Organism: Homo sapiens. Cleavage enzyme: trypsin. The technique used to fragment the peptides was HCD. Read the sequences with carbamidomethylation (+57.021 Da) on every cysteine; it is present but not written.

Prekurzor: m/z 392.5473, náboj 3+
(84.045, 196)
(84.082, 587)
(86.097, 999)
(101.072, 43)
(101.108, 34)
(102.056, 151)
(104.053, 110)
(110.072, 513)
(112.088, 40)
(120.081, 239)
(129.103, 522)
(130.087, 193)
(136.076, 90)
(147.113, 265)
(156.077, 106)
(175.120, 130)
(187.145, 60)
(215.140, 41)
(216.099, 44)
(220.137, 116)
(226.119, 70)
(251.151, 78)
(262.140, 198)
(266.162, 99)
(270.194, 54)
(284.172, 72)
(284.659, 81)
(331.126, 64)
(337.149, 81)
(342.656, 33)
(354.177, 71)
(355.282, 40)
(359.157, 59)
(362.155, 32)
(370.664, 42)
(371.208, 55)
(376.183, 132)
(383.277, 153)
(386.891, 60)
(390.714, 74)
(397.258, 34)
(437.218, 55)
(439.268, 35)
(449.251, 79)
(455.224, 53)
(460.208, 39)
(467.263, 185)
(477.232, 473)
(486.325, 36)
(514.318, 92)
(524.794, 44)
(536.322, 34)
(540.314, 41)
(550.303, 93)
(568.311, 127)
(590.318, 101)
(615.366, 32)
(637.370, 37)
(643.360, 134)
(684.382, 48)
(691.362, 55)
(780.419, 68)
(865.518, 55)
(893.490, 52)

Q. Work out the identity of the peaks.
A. {"y1+ +K": 147.113, "y2+ +D": 262.140, "y3+ +N": 376.183, "y4+ +T": 477.232, "y5+ +I": 590.318, "y6+ +T": 691.362, "y1-H2O+": 129.103, "y1-NH3+": 130.087, "y3-NH3+": 359.157, "y4-NH3+": 460.208, "b3-H2O+": 354.177, "b4-H2O+": 467.263, "b5-H2O+": 568.311, "b5-H2O++": 284.659, "a1+": 102.056, "a2+": 216.099, "int(TND)": 331.126, "Imm-E-H2O": 84.045, "Imm-K-NH3": 84.082, "Imm-L/I": 86.097, "Imm-K": 101.108}

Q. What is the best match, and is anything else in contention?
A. ENKITITNDK
Assignment confidence: confident
Looks chimeric with: RILMEHIHK, 3+, precursor 392.89. Ions: b2+ 270.194, y2+ 284.172, b3+ 383.277, y3+ 397.258, b4+ 514.318, b5+ 643.360, b6+ 780.419